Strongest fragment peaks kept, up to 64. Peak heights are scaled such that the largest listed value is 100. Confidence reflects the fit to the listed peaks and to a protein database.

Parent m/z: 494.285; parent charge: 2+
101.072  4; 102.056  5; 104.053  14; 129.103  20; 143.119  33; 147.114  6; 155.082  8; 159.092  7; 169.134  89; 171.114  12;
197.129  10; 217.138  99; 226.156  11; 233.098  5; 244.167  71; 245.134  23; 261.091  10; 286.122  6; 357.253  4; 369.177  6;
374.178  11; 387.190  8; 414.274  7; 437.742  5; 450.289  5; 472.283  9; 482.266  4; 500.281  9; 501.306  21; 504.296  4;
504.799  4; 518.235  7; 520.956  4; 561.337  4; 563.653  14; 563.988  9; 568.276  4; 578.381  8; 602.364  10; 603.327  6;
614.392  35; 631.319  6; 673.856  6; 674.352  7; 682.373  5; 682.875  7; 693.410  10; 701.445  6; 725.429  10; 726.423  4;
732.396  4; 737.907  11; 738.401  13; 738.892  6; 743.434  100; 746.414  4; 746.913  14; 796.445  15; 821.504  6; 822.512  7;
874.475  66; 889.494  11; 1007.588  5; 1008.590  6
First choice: IMELSGLPK, very high, 99%
PTMs: none
Elemental formula: C44H78N10O13S
Bonds covered: 8 of 8
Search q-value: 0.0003
Observed mass: 986.555 Da
Stretches of unproven order: none
Peak annotations:
mz,ion
743.434,y7
217.138,a2
244.167,y2
874.475,y8
614.392,y6
245.134,b2
501.306,y5
129.103,y1-18
104.053,imm(M)
374.178,b3
226.156,y2-18
725.429,y7-18
261.091,int. ME
387.190,int. ELSG
414.274,y4
631.319,b6
147.114,y1
102.056,imm(E)
437.742,y8^2+
233.098,int. ME-28
357.253,y3
Apparently also in the isolation window: GLLPVQNELWKDKFRK, 4+, precursor 493.54. Ions: b2 171.114, y3 450.289, y4 578.381, y5 693.410, y6 821.504, y7 1007.588

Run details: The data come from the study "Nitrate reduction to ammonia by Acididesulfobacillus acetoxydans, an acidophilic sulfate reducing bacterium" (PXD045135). Taxon: Acididesulfobacillus acetoxydans. Sample details: strain: DSM 29876; material: cells; medium: anoxic basal medium with glycerol and yeast extract; time: mid-exponential phase; treatment: sulfate as electron acceptor (20 mM sulfate). Protease used: trypsin. Acquisition details: instrument Orbitrap Exploris 480, fragmentation HCD.